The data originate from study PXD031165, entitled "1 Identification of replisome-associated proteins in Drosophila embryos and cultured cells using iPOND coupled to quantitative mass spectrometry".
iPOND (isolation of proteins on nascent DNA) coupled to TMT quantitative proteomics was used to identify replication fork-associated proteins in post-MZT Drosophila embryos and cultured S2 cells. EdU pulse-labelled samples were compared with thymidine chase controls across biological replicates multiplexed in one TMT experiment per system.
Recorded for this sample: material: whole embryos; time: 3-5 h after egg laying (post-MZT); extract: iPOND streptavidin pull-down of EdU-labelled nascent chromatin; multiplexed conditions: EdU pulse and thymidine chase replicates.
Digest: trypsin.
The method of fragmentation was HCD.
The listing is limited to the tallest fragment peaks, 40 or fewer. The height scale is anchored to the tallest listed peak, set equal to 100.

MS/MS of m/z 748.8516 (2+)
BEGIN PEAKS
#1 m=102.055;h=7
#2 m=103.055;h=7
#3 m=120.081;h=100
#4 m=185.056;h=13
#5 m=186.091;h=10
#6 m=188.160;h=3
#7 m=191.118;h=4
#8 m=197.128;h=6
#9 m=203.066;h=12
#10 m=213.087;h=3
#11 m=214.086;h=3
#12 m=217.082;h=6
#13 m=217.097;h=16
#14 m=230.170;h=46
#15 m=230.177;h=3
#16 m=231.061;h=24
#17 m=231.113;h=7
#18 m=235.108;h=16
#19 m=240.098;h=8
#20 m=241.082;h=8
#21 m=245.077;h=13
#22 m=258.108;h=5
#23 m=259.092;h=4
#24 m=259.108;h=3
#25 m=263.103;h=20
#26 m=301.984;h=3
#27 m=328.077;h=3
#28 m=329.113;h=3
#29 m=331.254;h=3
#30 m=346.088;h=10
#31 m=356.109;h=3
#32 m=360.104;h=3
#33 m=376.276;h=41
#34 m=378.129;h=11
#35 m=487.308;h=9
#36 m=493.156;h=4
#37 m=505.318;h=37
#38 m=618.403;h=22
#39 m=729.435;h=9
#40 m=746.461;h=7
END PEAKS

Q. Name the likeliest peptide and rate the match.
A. FDDDEEQLEK[TMT6plex]
Reliability: 0.99

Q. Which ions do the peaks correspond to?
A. y1 376.276, y2 505.318, y3 618.403, y4 746.461, b2 263.103, b3 378.129, b4 493.156, y2-H2O 487.308, y4-NH3 729.435, a2 235.108, int(DD-CO) 203.066, int(DE-CO) 217.082, int(DD) 231.061, int(EQ-H2O) 240.098, int(EE-H2O) 241.082, int(DE) 245.077, int(EQ) 258.108, int(EE) 259.092, int(DDD) 346.088, int(DDE) 360.104, imm(E) 102.055, imm(F) 120.081, whole tag 230.170

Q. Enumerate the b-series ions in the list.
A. b2, b3 and b4.